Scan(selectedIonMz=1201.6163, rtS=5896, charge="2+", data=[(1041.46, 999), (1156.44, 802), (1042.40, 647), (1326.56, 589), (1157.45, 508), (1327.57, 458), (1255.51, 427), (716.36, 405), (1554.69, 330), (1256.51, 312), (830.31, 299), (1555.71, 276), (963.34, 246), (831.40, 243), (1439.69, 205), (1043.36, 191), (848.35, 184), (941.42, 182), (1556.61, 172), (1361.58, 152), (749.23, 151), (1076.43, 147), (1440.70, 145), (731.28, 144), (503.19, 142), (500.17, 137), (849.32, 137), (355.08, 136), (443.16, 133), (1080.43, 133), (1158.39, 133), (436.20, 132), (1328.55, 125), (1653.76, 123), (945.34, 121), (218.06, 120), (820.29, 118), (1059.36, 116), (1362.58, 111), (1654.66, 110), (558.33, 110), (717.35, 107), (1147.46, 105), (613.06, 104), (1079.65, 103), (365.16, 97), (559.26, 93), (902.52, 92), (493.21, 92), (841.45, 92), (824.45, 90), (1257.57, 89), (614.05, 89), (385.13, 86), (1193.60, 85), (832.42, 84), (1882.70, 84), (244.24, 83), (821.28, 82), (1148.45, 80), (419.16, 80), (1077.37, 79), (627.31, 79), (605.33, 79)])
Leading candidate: VGSGYGPMVDIAVDPIDGTNLIAK
How sure: 99%
Alternative assignments: nothing close
Matched intensity: 79%; Backbone bonds with an ion: 13 of 23; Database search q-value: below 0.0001; Protein match: Fructose-1,6-bisphosphatase (glpX, D6GTZ3); Residues: 72-95; Taxon: Filifactor alocis; Order not shown by the fragments: V1-S3, G4-G6, P7-M8, P15-I16, G18-T19, N20-I22, A23-K24
Fragment assignments:
- 218.06: y2
- 558.33: y5
- 716.36: y7
- 831.40: y8
- 1041.46: y10
- 1156.44: y11
- 1255.51: y12
- 1326.56: y13
- 1439.69: y14
- 1554.69: y15
- 1653.76: y16
- 941.42: y18 2+
- 1080.43: y21 2+
- 244.24: b3
- 749.23: b8
- 848.35: b9
- 963.34: b10
- 1076.43: b11
- 1147.46: b12
- 1361.58: b14
- 503.19: b6-H2O
- 731.28: b8-H2O
- 830.31: b9-H2O
- 945.34: b10-H2O
- 1059.36: b11-NH3
- 436.20: a5
- 493.21: a6
- 820.29: a9
- 717.35: y7 M+1
- 832.42: y8 M+1
- 1042.40: y10 M+1
- 1077.37: b11 M+1
- 1148.45: b12 M+1
- 1157.45: y11 M+1
- 1256.51: y12 M+1
- 1327.57: y13 M+1
- 1362.58: b14 M+1
- 1440.70: y14 M+1
- 1555.71: y15 M+1
- 1654.66: y16 M+1

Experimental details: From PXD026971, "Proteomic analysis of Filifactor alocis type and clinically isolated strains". Organism: Filifactor alocis. Sample details: material: cells; medium: fastidious anaerobe agar; time: 3 days; extract: tryptic digest (PreOmics iST). Proteins were proteolysed with trypsin. Peptides were fragmented with HCD and the spectra were recorded on Orbitrap Fusion. Fragments were measured at unit resolution, so match them within 0.5 m/z.